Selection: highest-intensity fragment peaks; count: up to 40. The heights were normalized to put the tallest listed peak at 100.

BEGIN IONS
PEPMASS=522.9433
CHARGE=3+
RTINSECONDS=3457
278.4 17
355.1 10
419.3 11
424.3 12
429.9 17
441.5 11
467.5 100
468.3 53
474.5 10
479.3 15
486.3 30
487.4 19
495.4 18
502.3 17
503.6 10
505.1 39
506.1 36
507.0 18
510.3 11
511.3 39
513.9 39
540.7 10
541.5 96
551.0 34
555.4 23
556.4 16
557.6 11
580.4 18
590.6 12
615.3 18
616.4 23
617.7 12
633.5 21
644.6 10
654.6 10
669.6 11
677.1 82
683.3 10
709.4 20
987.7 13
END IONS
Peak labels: y4+ (580.4), y5+ +E (709.4), y7++ +GA (419.3), y9++ +FP (541.5), y12++ +TAV (677.1), b5+ (486.3), b6+ +F (633.5), b9++ +PGA (429.9), b10+ +E (987.7), b11++ +I (551.0), y3+ or y8++ (467.5)
Call: TITAVFPGAEIYER
How sure: near certain
Calculated monoisotopic mass: 1565.8090 Da
Precursor mass error: -0.6 ppm
Intensity explained: 45%
Precursor neutral mass: 1565.808 Da
Order not shown by the fragments: T1-I2, T3-V5, G8-A9, Y12-R14

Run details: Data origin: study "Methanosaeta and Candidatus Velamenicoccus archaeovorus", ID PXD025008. The sample: run type: fraction series; organism: Methanosaeta and Candidatus Velamenicoccus archaeovorus (enrichment culture); material: cells; medium: methanogenic medium with limonene as carbon source; fraction: gel slice 10. Protease for the digest: trypsin. Which instrument and fragmentation? LTQ Orbitrap Velos and CID. Low-resolution MS/MS; allow 0.5 m/z on fragment masses.